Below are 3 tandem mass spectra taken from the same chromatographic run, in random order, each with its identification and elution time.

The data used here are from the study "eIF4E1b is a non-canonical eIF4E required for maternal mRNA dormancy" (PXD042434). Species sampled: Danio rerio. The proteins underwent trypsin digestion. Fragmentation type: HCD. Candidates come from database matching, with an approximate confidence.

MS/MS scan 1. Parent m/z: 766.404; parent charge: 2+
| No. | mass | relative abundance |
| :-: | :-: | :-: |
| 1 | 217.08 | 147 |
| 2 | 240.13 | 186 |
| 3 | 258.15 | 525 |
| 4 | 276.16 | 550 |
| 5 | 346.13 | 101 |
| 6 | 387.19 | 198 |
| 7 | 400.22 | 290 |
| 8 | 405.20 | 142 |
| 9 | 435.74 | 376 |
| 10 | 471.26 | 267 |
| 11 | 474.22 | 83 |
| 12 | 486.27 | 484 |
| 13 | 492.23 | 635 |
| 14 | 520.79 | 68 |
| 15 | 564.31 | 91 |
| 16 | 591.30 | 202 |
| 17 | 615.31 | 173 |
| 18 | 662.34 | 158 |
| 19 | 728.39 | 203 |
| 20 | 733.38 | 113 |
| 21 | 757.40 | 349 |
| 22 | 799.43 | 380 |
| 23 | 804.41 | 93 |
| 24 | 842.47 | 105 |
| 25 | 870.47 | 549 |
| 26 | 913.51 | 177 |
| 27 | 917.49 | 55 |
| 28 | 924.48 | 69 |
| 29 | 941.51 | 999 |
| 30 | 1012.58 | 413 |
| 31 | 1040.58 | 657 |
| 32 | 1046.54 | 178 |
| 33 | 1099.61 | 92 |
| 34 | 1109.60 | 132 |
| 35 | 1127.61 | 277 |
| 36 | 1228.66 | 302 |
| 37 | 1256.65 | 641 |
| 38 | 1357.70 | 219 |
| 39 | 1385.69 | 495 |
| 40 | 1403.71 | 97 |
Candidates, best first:
#1 RLTDEIAAAVSEEK, very high, 99%
Peak annotations:
mz,ion
217.08,internal-TD
258.15,y2-H2O
276.16,y2
346.13,internal-TDE
387.19,y3-H2O
400.22,b7++
405.20,y3
435.74,b8++
471.26,b9++
474.22,y4-H2O
486.27,b4
492.23,y4
520.79,b10++
564.31,b11++
591.30,y5
615.31,b5
662.34,y6
728.39,b6
733.38,y7
757.40,parent-H2O++
799.43,b7
804.41,y8
842.47,a8
870.47,b8
913.51,a9
917.49,y9
924.48,b9-NH3
941.51,b9
1012.58,a10
1040.58,b10
1046.54,y10
1099.61,a11
1109.60,b11-H2O
1127.61,b11
1228.66,a12
1256.65,b12
1357.70,y13-H2O
1385.69,b13
Recorded at 71.1 min

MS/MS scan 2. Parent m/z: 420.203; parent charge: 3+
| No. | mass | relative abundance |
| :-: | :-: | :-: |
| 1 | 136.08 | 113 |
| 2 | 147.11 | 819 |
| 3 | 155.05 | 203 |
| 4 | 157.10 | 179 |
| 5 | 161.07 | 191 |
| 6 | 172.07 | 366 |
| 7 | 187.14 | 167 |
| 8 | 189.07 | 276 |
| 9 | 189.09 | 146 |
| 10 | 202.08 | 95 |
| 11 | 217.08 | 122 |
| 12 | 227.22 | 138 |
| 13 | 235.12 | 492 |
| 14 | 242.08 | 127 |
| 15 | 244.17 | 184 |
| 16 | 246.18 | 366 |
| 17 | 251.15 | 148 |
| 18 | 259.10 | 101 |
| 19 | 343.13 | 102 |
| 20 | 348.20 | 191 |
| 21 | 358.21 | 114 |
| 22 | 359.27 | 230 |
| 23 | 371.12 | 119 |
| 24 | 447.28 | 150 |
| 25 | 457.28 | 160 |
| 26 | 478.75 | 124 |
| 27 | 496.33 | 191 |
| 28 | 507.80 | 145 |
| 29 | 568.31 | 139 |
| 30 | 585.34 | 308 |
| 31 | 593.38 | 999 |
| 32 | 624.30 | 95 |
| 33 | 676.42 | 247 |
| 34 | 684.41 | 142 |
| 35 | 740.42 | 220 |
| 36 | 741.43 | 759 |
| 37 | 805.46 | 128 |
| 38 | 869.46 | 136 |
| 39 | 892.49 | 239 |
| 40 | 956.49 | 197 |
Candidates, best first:
#1 MGNSEM(ox)PHIVK, very high, 99%
Peak annotations:
mz,ion
147.11,y1
161.07,a2
172.07,internal-GN
189.07,b2
189.09,internal-SE-CO
202.08,internal-NS
217.08,internal-SE
235.12,internal-PH
246.18,y2
251.15,internal-HI
259.10,internal-GNS
348.20,internal-PHI
359.27,y3
447.28,internal-PHIV
478.75,y8++
496.33,y4
593.38,y5
676.42,y6-CH4SO
740.42,y6
805.46,y7-CH4SO
869.46,y7
892.49,y8-CH4SO
956.49,y8
Recorded at 22.7 min

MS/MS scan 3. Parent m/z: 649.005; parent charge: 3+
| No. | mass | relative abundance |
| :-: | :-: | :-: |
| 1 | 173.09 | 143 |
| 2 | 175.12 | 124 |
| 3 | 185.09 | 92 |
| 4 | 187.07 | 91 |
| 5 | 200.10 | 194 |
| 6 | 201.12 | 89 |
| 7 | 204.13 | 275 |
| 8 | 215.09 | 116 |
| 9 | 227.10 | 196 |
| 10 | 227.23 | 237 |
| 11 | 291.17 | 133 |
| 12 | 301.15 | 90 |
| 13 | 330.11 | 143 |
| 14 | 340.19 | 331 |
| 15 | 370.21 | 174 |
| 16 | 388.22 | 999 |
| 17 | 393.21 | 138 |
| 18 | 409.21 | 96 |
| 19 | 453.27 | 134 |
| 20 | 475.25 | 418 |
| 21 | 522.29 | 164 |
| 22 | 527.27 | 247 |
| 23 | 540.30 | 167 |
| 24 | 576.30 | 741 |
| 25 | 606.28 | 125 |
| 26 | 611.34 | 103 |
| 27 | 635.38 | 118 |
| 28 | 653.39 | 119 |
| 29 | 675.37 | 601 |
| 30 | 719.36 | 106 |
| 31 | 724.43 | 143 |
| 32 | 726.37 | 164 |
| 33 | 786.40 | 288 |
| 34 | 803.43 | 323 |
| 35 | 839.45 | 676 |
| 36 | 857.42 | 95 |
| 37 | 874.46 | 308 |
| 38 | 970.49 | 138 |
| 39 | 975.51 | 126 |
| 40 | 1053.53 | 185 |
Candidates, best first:
#1 IPEISIADMTAQVTSPSGK, very high, 98%
Peak annotations:
mz,ion
173.09,internal-TA
185.09,internal-SP
187.07,internal-AD
200.10,internal-AQ
201.12,internal-IS
204.13,y2
227.10,internal-PE
291.17,y3
301.15,internal-TAQ
340.19,b3
370.21,y4-H2O
388.22,y4
393.21,y8-H2O++
453.27,b4
475.25,y5
522.29,b5-H2O
540.30,b5
576.30,y6
611.34,internal-PEISIA
635.38,b6-H2O
653.39,b6
675.37,y7
724.43,b7
786.40,y8-NH3
803.43,y8
839.45,b8
874.46,y9
970.49,b9
975.51,y10
1053.53,b10-H2O
Recorded at 97.2 min